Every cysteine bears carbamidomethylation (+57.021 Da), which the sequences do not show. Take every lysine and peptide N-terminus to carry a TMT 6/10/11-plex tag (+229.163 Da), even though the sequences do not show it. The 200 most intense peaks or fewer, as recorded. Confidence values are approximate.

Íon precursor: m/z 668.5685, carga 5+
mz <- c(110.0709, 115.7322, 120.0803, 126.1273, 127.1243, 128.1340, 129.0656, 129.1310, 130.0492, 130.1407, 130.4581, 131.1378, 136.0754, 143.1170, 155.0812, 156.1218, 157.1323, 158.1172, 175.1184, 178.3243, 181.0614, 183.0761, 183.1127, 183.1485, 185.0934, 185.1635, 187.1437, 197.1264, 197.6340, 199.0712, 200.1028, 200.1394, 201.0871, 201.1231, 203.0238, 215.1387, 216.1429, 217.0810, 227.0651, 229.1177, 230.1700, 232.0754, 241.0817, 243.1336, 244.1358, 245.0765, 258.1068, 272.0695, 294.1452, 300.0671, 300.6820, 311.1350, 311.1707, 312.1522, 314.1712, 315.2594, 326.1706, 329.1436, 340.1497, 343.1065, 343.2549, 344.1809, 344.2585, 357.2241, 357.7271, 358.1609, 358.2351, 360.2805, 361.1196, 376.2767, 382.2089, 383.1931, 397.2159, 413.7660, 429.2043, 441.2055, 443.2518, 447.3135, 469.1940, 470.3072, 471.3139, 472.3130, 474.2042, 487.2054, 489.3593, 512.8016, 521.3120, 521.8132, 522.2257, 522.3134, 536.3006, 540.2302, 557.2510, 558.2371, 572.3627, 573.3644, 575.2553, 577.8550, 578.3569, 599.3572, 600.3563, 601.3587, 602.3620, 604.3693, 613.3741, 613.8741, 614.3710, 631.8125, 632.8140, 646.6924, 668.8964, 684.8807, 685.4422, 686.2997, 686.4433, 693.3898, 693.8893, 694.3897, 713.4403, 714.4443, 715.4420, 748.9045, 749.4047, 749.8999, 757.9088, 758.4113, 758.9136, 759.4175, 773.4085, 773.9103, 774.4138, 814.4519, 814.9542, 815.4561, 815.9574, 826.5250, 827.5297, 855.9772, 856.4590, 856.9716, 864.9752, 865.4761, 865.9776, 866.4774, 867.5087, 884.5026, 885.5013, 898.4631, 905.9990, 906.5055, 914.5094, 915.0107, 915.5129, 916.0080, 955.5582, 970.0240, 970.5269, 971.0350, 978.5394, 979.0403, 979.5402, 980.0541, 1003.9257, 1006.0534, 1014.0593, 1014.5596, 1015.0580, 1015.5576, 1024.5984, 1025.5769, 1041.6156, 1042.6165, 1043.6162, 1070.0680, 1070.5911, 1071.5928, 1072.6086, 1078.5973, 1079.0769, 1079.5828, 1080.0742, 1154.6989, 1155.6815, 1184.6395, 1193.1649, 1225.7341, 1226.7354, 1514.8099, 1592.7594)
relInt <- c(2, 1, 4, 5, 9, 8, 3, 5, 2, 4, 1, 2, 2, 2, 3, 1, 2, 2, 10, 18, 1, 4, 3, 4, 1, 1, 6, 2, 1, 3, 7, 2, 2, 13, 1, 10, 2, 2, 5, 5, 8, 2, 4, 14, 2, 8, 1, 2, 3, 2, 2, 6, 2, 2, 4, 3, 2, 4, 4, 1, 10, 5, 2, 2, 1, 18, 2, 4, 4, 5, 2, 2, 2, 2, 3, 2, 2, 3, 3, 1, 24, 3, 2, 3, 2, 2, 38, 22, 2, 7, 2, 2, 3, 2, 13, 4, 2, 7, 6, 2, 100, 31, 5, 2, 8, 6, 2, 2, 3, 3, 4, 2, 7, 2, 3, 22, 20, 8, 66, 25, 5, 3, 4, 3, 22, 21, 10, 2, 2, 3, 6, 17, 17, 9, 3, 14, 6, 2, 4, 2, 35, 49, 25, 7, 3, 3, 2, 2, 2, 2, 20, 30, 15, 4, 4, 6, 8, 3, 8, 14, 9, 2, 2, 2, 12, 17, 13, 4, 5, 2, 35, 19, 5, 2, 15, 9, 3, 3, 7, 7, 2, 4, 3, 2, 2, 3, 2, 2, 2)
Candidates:
1. IQEIIEDLEAQVTLECAIPQKFHR	99%
PTMs: only the fixed ones
Calculated mass: 3337.8110 Da
Explained intensity: 86%
Cleavages seen: 18 of 23
Protein's organism: Homo sapiens
Fragment assignments: imm(H) (110.07), imm(F) (120.08), reporter ion (126.13), reporter ion (127.12), reporter ion (128.13), reporter ion (129.13), reporter ion (130.14), reporter ion (131.14), y1 (175.12), internal EA-H2O (183.08), internal VT-H2O (183.11), internal TL-CO (187.14), internal AQ (200.10), internal EA (201.09), internal VT (201.12), internal TL (215.14), internal TL isotope (216.14), internal ED-CO (217.08), internal ED-H2O (227.07), internal DL (229.12), tag ion (230.17), internal CA (232.08), internal EI (243.13), internal EI isotope (244.14), internal ED (245.08), internal QE (258.11), internal EAQ-H2O (311.14), internal LEA (314.17), a1 (315.26), internal TLE-H2O (326.17), internal EAQ (329.14), internal IED-H2O (340.15), internal ECA-H2O (343.11), b1 (343.25), internal TLE (344.18), b1 isotope (344.26), internal IED (358.16), internal ECA (361.12), internal VTLE (443.25), b2 (471.31), b2 isotope (472.31), internal LECA (474.20), internal EDLE (487.21), y6-NH3++ (512.80), y6++ (521.31), y6++ isotope (521.81), y6++ 2nd isotope (522.31), a3 (572.36), a3 isotope (573.36), y7++ (577.86), y7++ isotope (578.36), b3 (600.36), b3 isotope (601.36), b3 2nd isotope (602.36), y8++ (613.37), y8++ isotope (613.87), y8++ 2nd isotope (614.37), y9-NH3++ (684.88), a4 (685.44), a4 isotope (686.44), y9++ (693.39), y9++ isotope (693.89), y9++ 2nd isotope (694.39), b4 (713.44), b4 isotope (714.44), b4 2nd isotope (715.44), y10-H2O++ (748.90), y10-H2O++ isotope (749.40), y10-H2O++ 2nd isotope (749.90), y10++ (757.91), y10++ isotope (758.41), y10++ 2nd isotope (758.91), y10++ 3rd isotope (759.42), y11++ (814.45), y11++ isotope (814.95), y11++ 2nd isotope (815.46), y11++ 3rd isotope (815.96), b5 (826.53), b5 isotope (827.53), y12-H2O++ (855.98), y12-NH3++ (856.46), y12++ (864.98), y12++ isotope (865.48), y12++ 2nd isotope (865.98), y12++ 3rd isotope (866.48), internal PQKFH (867.51), y13-NH3++ (906.00), y13-NH3++ isotope (906.51), y13++ (914.51), y13++ isotope (915.01), y13++ 2nd isotope (915.51), y13++ 3rd isotope (916.01), b6 (955.56), y14-NH3++ (970.02), y14-NH3++ isotope (970.53), y14-NH3++ 2nd isotope (971.04), y14++ (978.54), y14++ isotope (979.04), y14++ 2nd isotope (979.54), y15++ (1014.06), y15++ isotope (1014.56), y15++ 2nd isotope (1015.06), y15++ 3rd isotope (1015.56), y6-NH3 (1024.60), y6 (1041.62), y6 isotope (1042.62), y6 2nd isotope (1043.62), y16-NH3++ (1070.07), b7 (1070.59), b7 isotope (1071.59), y7 (1154.70), y8 (1225.73), y8 isotope (1226.74), y10 (1514.81)

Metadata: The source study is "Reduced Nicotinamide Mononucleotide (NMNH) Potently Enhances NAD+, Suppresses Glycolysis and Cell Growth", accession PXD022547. Sample origin: Homo sapiens. Peptides were generated by digestion with trypsin. Fragment spectra were generated by HCD and measured on Orbitrap Fusion Lumos.